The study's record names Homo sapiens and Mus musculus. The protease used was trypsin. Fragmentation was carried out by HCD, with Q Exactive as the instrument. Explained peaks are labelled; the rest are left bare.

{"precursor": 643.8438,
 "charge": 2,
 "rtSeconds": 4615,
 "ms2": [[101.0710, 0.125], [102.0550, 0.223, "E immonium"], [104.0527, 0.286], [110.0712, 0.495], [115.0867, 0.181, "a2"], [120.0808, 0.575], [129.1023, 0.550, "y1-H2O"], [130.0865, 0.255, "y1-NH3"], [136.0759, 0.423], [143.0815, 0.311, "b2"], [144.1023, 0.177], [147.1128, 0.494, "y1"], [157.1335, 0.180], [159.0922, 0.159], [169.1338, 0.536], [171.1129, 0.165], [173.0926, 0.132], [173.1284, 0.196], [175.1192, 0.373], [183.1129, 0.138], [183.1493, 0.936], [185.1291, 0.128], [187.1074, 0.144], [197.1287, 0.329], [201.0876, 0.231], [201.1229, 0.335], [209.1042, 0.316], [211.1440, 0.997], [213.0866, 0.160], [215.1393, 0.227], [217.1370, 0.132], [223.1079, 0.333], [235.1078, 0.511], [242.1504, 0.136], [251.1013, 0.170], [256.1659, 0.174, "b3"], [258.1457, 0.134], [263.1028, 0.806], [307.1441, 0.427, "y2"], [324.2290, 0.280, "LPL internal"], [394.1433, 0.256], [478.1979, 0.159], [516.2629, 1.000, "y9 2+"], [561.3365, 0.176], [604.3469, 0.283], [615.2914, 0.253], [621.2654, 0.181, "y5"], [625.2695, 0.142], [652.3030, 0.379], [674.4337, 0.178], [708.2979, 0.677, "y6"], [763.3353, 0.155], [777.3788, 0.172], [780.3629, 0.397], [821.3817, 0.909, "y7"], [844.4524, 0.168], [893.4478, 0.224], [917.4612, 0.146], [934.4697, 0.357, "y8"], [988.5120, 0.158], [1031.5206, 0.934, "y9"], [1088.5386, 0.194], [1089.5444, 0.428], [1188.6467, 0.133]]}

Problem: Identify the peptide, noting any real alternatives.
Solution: AALPLLSNAEC[Carbamidomethyl]K, 0.99

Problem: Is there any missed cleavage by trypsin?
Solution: No missed cleavages.

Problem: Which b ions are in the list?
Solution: b2 and b3.

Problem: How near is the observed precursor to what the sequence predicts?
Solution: m/z calculated: 643.8423. Resulting error: +2.3 ppm.